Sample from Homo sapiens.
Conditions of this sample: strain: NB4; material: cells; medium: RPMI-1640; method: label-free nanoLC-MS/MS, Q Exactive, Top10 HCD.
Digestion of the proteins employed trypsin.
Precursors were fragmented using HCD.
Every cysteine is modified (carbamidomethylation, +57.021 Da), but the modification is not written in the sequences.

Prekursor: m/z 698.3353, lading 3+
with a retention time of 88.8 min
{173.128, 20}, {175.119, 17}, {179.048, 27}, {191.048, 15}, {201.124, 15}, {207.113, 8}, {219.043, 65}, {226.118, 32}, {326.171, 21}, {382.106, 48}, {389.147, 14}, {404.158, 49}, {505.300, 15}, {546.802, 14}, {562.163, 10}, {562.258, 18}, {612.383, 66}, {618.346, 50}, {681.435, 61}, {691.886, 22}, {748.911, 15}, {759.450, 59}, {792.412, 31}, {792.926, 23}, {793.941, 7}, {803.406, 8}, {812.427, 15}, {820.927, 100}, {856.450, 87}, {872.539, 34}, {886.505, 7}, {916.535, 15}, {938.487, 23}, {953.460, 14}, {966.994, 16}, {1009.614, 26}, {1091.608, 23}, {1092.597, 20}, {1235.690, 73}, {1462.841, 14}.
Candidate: CGYAGSNFPEHIFPALVGR picked at isotope +1 (0.80); or CGYAGSN(deam)FPEHIFPALVGR (0.10)
Source protein: Actin-related protein 2 (ACTR2, P61160)
Peak labels (best match): 175.119: y1, 505.300: y9++, 612.383: y6, 618.346: y11++, 691.886: y12++, 748.911: y13++, 759.450: y7, 792.412: y14++, 812.427: y15-NH3++, 820.927: y15++, 856.450: y16++, 872.539: y8, 1009.614: y9, 1235.690: y11